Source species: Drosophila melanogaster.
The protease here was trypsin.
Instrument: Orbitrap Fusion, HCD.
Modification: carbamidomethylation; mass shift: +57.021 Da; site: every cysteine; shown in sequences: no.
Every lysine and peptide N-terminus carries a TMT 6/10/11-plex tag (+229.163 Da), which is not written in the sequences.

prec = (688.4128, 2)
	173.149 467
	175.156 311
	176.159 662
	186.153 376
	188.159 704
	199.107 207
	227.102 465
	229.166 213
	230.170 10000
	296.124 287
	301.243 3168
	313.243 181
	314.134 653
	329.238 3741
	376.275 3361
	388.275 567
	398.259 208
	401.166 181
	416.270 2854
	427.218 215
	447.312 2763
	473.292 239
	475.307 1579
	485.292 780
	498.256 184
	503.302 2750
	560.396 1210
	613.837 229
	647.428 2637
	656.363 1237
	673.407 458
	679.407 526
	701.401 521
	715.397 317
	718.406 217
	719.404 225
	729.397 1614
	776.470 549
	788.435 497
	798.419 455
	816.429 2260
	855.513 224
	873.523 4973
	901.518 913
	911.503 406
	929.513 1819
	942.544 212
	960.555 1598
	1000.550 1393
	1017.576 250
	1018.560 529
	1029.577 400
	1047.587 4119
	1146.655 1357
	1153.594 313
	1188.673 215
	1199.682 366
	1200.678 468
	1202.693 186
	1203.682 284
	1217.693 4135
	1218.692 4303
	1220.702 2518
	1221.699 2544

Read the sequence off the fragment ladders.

The precursor's neutral mass is 1374.811 Da, given m/z 688.4128 and charge 2+.

Starting from water plus a proton (19.018), the y series reads from the C-terminus:
y1 376.275: +357.257 = K(+229.16)
y2 447.312: +71.037 = A
y3 560.396: +113.084 = L/I
y4 647.428: +87.032 = S
y5 776.470: +129.042 = E
y6 873.523: +97.053 = P
y7 960.555: +87.032 = S
y8 1047.587: +87.032 = S
End of the y ladder to MH+: 328.23 = V with the terminal +229.16

From the N-terminus, the b series, with one proton (1.007) as its origin:
b1 329.238: +328.231 = V with the terminal +229.16
b2 416.270: +87.032 = S
b3 503.302: +87.032 = S
b5 729.397: +226.095 = a gap that fits E + P (order open)
b6 816.429: +87.032 = S
b7 929.513: +113.084 = L/I
b8 1000.550: +71.037 = A
From the final b ion to the whole peptide (MH+ minus water): 357.26 = K(+229.16)

The spectrum matches VSSPESLAK, whose calculated mass is 1374.812 Da. The masses do not tell L from I, so that choice is not read from the ladders.

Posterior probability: 99%
Peak assignments:
- int PE-CO, 199.11
- int PE, 227.10
- whole tag, 230.17
- int SPE-H2O, 296.12
- a1, 301.24
- int SPE, 314.13
- b1, 329.24
- y1, 376.28
- a2, 388.28
- b2-H2O, 398.26
- int SSPE, 401.17
- b2, 416.27
- int PESL, 427.22
- y2, 447.31
- a3, 475.31
- b3-H2O, 485.29
- int PESLA, 498.26
- b3, 503.30
- y3, 560.40
- y4, 647.43
- prec-H2O^2, 679.41
- a5, 701.40
- b5, 729.40
- y5, 776.47
- a6, 788.44
- b6-H2O, 798.42
- b6, 816.43
- y6-H2O, 855.51
- y6, 873.52
- a7, 901.52
- b7-H2O, 911.50
- b7, 929.51
- y7-H2O, 942.54
- y7, 960.56
- b8, 1000.55
- y8-H2O, 1029.58
- y8, 1047.59